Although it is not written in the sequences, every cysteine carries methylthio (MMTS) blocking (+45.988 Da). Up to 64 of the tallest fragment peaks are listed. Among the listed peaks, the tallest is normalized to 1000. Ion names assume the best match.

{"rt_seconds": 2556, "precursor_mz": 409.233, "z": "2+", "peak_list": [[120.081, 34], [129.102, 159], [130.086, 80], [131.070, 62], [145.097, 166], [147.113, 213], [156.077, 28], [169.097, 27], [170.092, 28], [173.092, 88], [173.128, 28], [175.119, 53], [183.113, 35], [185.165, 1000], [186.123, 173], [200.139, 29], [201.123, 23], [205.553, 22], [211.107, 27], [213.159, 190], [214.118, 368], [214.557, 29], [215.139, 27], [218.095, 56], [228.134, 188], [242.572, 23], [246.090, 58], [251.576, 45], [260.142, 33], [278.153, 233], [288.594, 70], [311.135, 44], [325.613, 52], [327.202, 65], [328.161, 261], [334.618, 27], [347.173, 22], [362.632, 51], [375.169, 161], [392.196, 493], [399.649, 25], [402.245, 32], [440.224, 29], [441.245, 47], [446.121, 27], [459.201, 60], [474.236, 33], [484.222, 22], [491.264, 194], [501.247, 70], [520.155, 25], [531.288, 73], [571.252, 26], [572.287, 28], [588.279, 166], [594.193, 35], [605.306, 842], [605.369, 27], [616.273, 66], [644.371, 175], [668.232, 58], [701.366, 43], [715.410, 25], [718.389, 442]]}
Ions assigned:
129.102	y_1-H2O
130.086	y_1-NH3
147.113	y_1
185.165	a_2
186.123	int(NV-CO)
200.139	int(LN-CO)
213.159	b_2
214.118	int(NV)
218.095	int(NM-CO)
228.134	int(LN)
246.090	int(NM)
260.142	y_2-H2O
278.153	y_2
327.202	b_3
328.161	int(NVN)
375.169	y_3-NH3
392.196	y_3
441.245	int(LNVN)
459.201	int(NVNM)
474.236	y_4-NH3
491.264	y_4
588.279	y_5-NH3
605.306	y_5
701.366	y_6-NH3
718.389	y_6
Peptide call: VLNVNMK, very high, 99%
Cleavages seen: 6 of 6
Species: Marchantia polymorpha
Precursor neutral mass: 816.451 Da
Residues whose order the peaks leave open: none

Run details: The sample originates from Marchantia polymorpha. For digestion, trypsin was used. Run on Orbitrap Exploris 480, fragmented with HCD.